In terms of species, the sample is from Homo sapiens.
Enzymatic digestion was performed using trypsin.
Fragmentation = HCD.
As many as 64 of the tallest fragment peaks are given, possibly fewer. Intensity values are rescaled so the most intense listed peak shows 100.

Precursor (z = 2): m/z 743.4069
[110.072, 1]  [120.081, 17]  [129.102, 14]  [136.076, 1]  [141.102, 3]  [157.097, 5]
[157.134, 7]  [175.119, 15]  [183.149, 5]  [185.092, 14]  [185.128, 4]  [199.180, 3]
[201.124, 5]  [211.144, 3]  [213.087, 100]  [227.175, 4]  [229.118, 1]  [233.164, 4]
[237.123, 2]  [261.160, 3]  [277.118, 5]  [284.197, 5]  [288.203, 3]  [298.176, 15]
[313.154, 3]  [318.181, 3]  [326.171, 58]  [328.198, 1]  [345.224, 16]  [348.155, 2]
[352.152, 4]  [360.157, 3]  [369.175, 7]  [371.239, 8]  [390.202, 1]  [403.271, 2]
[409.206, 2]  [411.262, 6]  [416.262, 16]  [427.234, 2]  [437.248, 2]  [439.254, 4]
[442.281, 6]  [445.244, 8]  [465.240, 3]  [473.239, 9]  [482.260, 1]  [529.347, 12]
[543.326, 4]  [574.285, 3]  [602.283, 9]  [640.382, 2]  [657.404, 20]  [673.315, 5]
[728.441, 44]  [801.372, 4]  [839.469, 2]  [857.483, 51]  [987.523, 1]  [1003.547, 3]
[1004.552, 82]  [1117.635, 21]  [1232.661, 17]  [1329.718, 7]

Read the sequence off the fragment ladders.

In neutral form, the 2+ precursor at m/z 743.4069 has a mass of 1484.799 Da.

y series, C-terminal end first, starting from the mass of water plus a proton (19.018):
y1 175.119: +156.101 = R
y2 288.203: +113.084 = L/I
y3 345.224: +57.021 = G
y4 416.262: +71.038 = A
y5 529.347: +113.085 = L/I
y6 657.404: +128.057 = Q
y7 728.441: +71.037 = A
y8 857.483: +129.042 = E
y9 1004.552: +147.069 = F
y10 1117.635: +113.083 = L/I
y11 1232.661: +115.026 = D
y12 1329.718: +97.057 = P
Intact peptide (MH+) less the final y ion: 156.09 = a gap that could be R, or G + V

b fragments, read from the N-terminus, starting with one proton (1.007):
b 157.097: +156.090 = a gap that could be R, or G + V
b 369.175: +212.078 = a gap that could be D + P
b 482.260: +113.085 = L/I

Together the steps give <156.090>PDLFEAQLAGLR, with each open stretch written as its mass. Read L as L or I.

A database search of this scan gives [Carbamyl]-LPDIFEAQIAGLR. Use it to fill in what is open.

156.090 Da is [Carbamyl]-L, whose residues add up to 156.090.
Total: 1484.799 Da calculated, 1484.799 Da from the precursor.

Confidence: very high
Annotated peaks:
Imm-F 120.08
a1 129.10
b1 157.10
IA-CO internal 157.13
y1 175.12
PD-CO internal 185.09
IA internal 185.13
DI-CO internal 201.12
PD internal 213.09
DI internal 229.12
IF-CO internal 233.16
IF internal 261.16
FE internal 277.12
y2 288.20
PDI internal 326.17
y3-NH3 328.20
y3 345.22
FEA internal 348.16
b3 369.18
IFE internal 390.20
y4 416.26
PDIF internal 473.24
b4 482.26
y5 529.35
PDIFE internal 602.28
y6-NH3 640.38
y6 657.40
PDIFEA internal 673.32
y7 728.44
y8-H2O 839.47
y8 857.48
y9-NH3 987.52
y9 1004.55
y10 1117.64
y11 1232.66
y12 1329.72